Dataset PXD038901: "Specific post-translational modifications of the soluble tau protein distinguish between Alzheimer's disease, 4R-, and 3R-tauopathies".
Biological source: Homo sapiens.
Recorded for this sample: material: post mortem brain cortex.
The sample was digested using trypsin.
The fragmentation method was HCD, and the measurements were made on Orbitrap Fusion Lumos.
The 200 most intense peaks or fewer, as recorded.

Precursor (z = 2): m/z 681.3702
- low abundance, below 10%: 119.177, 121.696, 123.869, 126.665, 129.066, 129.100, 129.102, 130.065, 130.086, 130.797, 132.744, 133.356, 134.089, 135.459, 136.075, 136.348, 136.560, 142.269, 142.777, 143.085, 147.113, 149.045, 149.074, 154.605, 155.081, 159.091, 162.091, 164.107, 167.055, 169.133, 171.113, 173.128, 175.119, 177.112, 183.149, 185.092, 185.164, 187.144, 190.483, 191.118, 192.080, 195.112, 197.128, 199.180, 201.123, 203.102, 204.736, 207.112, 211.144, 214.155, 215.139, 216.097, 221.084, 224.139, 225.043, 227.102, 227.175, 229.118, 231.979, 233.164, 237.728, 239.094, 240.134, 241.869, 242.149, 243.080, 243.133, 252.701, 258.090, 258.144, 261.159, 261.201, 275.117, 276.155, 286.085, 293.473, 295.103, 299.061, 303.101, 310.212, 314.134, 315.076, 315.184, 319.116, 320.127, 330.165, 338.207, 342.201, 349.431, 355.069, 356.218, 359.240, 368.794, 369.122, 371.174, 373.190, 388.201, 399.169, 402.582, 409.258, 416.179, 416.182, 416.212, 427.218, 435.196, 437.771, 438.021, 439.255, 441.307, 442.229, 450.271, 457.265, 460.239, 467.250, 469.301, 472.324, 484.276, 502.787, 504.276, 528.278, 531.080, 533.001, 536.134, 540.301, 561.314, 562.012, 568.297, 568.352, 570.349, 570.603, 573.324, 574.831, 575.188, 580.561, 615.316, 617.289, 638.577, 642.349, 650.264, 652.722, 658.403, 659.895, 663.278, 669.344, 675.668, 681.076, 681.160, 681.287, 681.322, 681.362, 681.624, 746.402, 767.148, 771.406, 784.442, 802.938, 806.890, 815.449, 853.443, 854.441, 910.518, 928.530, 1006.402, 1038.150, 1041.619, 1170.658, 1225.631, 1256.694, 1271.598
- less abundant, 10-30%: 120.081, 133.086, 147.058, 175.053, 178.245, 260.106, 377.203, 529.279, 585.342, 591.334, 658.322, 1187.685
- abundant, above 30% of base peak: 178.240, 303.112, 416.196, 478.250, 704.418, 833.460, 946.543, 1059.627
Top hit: [+43.0058]-MQLLEIITTEK, probable
Formula: C59H104N14O20S
Error: -1.0 ppm
Share of listed intensity explained: 64%
Bonds covered: 10 of 10
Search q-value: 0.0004
Protein's organism: Homo sapiens
Precursor neutral mass: 1360.726 Da
Interpreted peaks: 833.460 -> y7; 946.543 -> y8; 303.112 -> b2; 1059.627 -> y9; 416.196 -> b3; 478.250 -> y4; 704.418 -> y6; 591.334 -> y5; 175.053 -> b1; 377.203 -> y3; 585.342 -> y10-H2O²⁺; 529.279 -> b4; 658.322 -> b5; 1187.685 -> y10; 147.058 -> a1; 129.102 -> y1-H2O; 815.449 -> y7-H2O; 356.218 -> int LLE; 1170.658 -> y10-NH3; 227.175 -> int LL; 243.133 -> int LE; 147.113 -> y1; 399.169 -> b3-NH3; 286.085 -> b2-NH3; 199.180 -> int LL-CO; 242.149 -> int QL; 276.155 -> y2; 215.139 -> int IT; 197.128 -> int IT-H2O; 214.155 -> int QL-CO; 484.276 -> int QLLE; 469.301 -> int LLEI; 1041.619 -> y9-H2O; 388.201 -> a3; 771.406 -> b6; 275.117 -> a2; 460.239 -> y4-H2O; 573.324 -> y5-H2O; 928.530 -> y8-H2O; 258.144 -> y2-H2O; 338.207 -> int LLE-H2O; 187.144 -> int IT-CO; 185.092 -> int TT-H2O; 457.265 -> int EIIT; 130.086 -> y1-NH3; 203.102 -> int TT